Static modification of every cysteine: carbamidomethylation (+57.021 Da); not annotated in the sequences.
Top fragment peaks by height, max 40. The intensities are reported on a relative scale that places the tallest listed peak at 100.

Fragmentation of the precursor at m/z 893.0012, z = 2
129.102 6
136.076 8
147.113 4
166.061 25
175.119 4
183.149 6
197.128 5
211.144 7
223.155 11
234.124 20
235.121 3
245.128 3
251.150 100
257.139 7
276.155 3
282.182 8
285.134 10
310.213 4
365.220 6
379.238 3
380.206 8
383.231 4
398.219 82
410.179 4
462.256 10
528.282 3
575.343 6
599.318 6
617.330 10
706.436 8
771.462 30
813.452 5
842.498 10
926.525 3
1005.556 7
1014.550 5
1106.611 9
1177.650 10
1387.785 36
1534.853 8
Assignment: IHFPLATYAPVISVEK [99%]
Modified residues: none; Monoisotopic mass: 1783.9873 Da; Precursor mass error: +0.3 ppm; Explained intensity: 82%; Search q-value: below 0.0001; Measured neutral mass: 1783.988 Da; Residues the ladder does not order: I1-H2, P4-L5, P10-V11, S13-V14
Explained peaks: 147.113: y1 | 276.155: y2 | 462.256: y4 | 575.343: y5 | 771.462: y7 | 842.498: y8 | 1005.556: y9 | 1106.611: y10 | 1177.650: y11 | 1387.785: y13 | 1534.853: y14 | 251.150: b2 | 398.219: b3 | 1014.550: b9 | 129.102: y1-H2O | 380.206: b3-H2O | 223.155: a2 | 183.149: int(PL-CO) | 197.128: int(PV) | 211.144: int(PL) | 245.128: int(FP) | 257.139: int(HF-CO) | 282.182: int(PLA) | 285.134: int(HF) | 310.213: int(PVI) | 383.231: int(PLAT) | 617.330: int(PLATYA) | 136.076: immonium Y

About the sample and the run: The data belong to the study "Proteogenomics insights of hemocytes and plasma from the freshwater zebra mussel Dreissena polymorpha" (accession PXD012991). The sample under study is from Dreissena polymorpha. The enzyme used for digestion was trypsin. For these measurements the instrument was Q Exactive.